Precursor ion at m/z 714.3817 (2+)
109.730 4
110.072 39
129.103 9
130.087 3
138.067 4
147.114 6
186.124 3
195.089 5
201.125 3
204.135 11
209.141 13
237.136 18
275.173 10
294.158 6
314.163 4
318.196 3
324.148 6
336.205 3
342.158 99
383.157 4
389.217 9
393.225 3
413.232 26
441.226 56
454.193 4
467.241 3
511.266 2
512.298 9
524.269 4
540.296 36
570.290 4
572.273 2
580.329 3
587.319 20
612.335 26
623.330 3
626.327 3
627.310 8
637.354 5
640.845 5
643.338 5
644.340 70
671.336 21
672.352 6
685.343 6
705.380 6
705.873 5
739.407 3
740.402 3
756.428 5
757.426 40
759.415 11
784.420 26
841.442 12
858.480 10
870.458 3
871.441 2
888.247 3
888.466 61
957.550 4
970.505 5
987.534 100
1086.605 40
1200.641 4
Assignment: FGHVVMLGPTNAGK - confident
Theoretical neutral mass: 1426.7391 Da
Precursor error: +6.8 ppm
Matched intensity: 91%
Bond coverage: 12 of 13
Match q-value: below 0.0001
Protein match: GTPase Era (era, A0A4P6HPZ0)
Precursor neutral mass: 1426.749 Da
Residues whose order the peaks leave open: P9-T10
Peak annotations: 110.072 is imm H; 129.103 is y1-H2O+; 130.087 is y1-NH3+; 147.114 is y1+; 186.124 is y2-H2O+; 195.089 is int. GH; 204.135 is y2+; 209.141 is int. HV-CO; 237.136 is int. HV; 275.173 is y3+; 294.158 is int. GHV; 314.163 is a3+; 324.148 is b3-H2O+; 336.205 is int. HVV; 342.158 is b3+; 389.217 is y4+; 393.225 is int. GHVV; 413.232 is a4+; 441.226 is b4+; 511.266 is b10-H2O++; 512.298 is a5+; 540.296 is b5+; 570.290 is y6-NH3+; 587.319 is y6+; 612.335 is y12++; 626.327 is y7-H2O+; 627.310 is y7-NH3+; 640.845 is y13++; 643.338 is a6+; 644.340 is y7+; 671.336 is b6+; 705.380 is parent-H2O++; 705.873 is parent-NH3++; 739.407 is y8-H2O+; 740.402 is y8-NH3+; 756.428 is a7+; 757.426 is y8+; 784.420 is b7+; 841.442 is b8+; 870.458 is y9-H2O+; 871.441 is y9-NH3+; 888.466 is y9+; 970.505 is y10-NH3+; 987.534 is y10+; 1086.605 is y11+
Likely interfering peptide: EVGDAVVSIQGQAR, 2+, precursor 714.88. Ions: 759.415 is y7+; 858.480 is y8+; 957.550 is y9+; 1200.641 is y12+

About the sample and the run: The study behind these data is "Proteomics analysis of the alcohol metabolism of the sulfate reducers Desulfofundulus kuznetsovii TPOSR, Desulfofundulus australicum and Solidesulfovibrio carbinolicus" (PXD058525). Experimental condition: material: cells; genotype: wild type; treatment: electron donor: ethanol; dose: 20 mM; medium: sulfate basal medium with cobalt and vitamin B12; time: mid-exponential phase. Protease used: trypsin. Measured on Orbitrap Exploris 480 (HCD).